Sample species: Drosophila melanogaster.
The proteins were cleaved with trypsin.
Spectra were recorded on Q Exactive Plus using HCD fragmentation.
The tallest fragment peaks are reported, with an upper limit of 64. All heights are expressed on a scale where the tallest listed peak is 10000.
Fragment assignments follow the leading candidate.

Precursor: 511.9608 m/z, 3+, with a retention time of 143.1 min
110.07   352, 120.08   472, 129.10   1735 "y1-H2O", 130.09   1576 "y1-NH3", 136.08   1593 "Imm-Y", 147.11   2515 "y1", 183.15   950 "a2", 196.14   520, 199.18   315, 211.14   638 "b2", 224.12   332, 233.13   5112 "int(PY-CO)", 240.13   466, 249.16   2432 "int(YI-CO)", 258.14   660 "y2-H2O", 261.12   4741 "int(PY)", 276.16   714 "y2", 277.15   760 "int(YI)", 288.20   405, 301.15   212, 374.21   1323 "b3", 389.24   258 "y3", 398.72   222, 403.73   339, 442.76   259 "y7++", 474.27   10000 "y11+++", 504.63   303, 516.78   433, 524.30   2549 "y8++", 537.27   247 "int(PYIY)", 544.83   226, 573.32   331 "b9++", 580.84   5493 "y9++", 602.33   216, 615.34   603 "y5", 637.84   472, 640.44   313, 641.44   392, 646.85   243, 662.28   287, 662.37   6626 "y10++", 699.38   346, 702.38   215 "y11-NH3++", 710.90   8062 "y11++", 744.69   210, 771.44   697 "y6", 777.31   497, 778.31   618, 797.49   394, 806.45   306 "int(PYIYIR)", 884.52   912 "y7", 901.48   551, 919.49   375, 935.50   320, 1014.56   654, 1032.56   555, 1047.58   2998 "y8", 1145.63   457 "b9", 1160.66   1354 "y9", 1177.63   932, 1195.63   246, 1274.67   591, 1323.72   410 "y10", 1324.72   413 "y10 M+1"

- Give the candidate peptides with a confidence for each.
  - IPYIYIRPEIEK: 99%